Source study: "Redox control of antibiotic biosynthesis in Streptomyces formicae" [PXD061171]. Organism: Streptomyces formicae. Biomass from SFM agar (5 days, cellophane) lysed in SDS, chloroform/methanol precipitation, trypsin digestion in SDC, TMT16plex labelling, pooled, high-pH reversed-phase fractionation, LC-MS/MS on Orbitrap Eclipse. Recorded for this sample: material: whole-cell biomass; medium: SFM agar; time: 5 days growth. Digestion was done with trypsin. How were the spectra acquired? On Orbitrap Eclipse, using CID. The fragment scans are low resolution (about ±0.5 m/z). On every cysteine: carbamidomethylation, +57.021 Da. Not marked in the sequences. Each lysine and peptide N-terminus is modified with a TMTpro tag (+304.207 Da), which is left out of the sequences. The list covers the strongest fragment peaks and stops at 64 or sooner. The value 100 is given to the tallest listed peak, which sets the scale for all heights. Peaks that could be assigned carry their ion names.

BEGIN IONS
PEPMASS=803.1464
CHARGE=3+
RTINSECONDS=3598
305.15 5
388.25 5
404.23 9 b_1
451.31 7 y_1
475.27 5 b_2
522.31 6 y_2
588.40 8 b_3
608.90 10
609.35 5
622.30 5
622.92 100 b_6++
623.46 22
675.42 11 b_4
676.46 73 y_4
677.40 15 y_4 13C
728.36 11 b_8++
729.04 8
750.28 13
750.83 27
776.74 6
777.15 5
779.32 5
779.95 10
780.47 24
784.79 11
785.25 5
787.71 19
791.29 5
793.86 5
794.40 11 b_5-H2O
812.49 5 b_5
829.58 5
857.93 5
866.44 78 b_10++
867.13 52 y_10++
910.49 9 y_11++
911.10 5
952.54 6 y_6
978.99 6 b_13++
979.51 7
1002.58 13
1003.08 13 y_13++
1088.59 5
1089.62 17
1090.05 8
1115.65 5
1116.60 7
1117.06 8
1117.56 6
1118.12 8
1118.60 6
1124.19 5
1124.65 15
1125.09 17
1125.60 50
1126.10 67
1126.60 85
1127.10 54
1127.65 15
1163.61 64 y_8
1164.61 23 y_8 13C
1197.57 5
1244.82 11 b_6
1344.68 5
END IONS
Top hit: VALSHKPNFEPGAK (0.99)
PTMs: only the fixed ones
Formula: C92[13C]21H182N22[15N]6O28
Explained intensity: 46%
Cleavages seen: 10 of 13
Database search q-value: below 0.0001
Protein: D-alanyl-D-alanine carboxypeptidase (KY5_7901, A0A291QMI9)
Neutral mass: 2406.417 Da